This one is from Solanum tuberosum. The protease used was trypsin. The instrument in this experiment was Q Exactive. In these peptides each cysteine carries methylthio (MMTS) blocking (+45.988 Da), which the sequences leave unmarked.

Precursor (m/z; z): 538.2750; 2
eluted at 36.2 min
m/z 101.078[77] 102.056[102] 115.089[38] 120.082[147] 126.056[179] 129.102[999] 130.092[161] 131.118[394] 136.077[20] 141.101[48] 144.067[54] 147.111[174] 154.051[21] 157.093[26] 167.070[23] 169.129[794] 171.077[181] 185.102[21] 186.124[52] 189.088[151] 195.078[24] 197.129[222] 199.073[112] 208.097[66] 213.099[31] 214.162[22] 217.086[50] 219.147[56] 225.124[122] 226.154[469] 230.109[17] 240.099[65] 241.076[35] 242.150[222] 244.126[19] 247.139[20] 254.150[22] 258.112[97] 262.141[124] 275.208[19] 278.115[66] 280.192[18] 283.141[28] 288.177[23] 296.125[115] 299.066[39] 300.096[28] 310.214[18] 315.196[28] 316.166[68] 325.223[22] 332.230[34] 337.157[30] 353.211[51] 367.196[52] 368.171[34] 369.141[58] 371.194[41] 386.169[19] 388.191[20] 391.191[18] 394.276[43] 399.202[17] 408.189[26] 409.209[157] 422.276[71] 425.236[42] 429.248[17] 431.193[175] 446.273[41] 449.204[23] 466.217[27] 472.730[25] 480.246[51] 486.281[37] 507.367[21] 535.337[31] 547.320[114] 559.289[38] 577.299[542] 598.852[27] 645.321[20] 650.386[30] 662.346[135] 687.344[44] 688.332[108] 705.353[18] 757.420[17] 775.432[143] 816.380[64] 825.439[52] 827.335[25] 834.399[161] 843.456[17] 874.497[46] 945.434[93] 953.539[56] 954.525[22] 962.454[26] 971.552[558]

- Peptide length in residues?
  Residues: 9.

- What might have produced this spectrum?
  LQEQPAFDK (confidence 0.99)

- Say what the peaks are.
  147.11 [y1] | 262.14 [y2] | 409.21 [y3] | 480.25 [y4] | 577.30 [y5] | 705.35 [y6] | 834.40 [y7] | 962.45 [y8] | 242.15 [b2] | 371.19 [b3] | 129.10 [y1-H2O] | 244.13 [y2-H2O] | 559.29 [y5-H2O] | 687.34 [y6-H2O] | 688.33 [y6-NH3] | 816.38 [y7-H2O] | 945.43 [y8-NH3] | 472.73 [y8-H2O(2+)] | 225.12 [b2-NH3] | 316.17 [internal PAF] | 386.17 [internal QEQ] | 431.19 [internal PAFD] | 102.06 [imm E] | 120.08 [imm F]
Likely co-fragmented peptide: ESPVPKPVLDTNGKK, 3+, precursor 536.97. Ions: 275.21 [y2] | 332.23 [y3] | 446.27 [y4] | 547.32 [y5] | 662.35 [y6] | 775.43 [y7] | 874.50 [y8] | 971.55 [y9]